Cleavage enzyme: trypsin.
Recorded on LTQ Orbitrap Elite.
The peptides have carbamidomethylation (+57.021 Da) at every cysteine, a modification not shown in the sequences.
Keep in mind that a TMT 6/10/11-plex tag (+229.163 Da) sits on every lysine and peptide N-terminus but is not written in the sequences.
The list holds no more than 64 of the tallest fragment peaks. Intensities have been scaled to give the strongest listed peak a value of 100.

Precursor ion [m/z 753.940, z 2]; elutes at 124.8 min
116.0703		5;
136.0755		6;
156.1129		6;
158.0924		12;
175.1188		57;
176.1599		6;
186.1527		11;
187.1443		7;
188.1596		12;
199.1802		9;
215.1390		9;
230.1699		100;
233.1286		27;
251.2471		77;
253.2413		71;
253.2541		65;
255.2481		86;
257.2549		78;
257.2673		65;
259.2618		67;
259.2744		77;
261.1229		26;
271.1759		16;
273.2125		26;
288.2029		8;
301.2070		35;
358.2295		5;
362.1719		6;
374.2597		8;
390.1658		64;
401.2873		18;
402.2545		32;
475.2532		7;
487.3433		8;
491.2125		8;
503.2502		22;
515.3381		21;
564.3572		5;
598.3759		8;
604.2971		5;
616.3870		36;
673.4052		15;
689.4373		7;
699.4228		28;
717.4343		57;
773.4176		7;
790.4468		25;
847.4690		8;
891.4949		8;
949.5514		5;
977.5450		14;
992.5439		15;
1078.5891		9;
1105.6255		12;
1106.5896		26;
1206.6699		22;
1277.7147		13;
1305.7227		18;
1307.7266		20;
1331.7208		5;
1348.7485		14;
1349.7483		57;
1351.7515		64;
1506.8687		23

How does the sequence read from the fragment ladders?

Charge 2+ and m/z 753.940 put the neutral mass of the precursor at 1505.865 Da.

y ions: C-terminus first, starting mass water plus a proton (19.018):
y1 175.1188: +156.1010 = R
y2 288.2029: +113.0841 = L/I
y3 401.2873: +113.0844 = L/I
y(n) 790.4468: +389.1595 = a gap, not read here
y(n) 891.4949: +101.0481 = T
y(n) 992.5439: +101.0490 = T
y(n) 1105.6255: +113.0816 = L/I
y(n) 1206.6699: +101.0444 = T
Going from the last y ion to the whole peptide (MH+): 300.20 = A with the terminal +229.16

b series, reading in from the N-terminus, initial value a proton (1.007):
b1 301.2070: +300.1997 = A with the terminal +229.16
b2 402.2545: +101.0475 = T
b3 515.3381: +113.0836 = L/I
b4 616.3870: +101.0489 = T
b5 717.4343: +101.0473 = T
b7 977.5450: +260.1107 = a gap that may be L/I + M(+15.99), or P + Y (this step gives no order)
b8 1106.5896: +129.0446 = E
The last b ion falls 382.27 short of MH+ minus water, which corresponds to a gap, not read here

From these steps alone: ATLTT[260.1107 Da]ELLR. L = Leu or Ile.

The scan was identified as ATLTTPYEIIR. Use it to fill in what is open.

- PY: calculated 260.116, observed 260.1107
Total: 1505.866 Da calculated, 1505.865 Da from the precursor.

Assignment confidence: high
Marked peaks: Y immonium (136.0755) | y1-NH3 (158.0924) | y1 (175.1188) | whole tag (230.1699) | y2-NH3 (271.1759) | a1 (273.2125) | y2 (288.2029) | b1 (301.2070) | int TPY (362.1719) | a2 (374.2597) | int PYE (390.1658) | y3 (401.2873) | b2 (402.2545) | a3 (487.3433) | int TPYE (491.2125) | int PYEI (503.2502) | b3 (515.3381) | b4-H2O (598.3759) | b4 (616.3870) | a5 (689.4373) | b5-H2O (699.4228) | b5 (717.4343) | y6-NH3 (773.4176) | y6 (790.4468) | y7 (891.4949) | a7 (949.5514) | b7 (977.5450) | y8 (992.5439) | y9 (1105.6255) | b8 (1106.5896) | y10 (1206.6699) | precursor (1506.8687)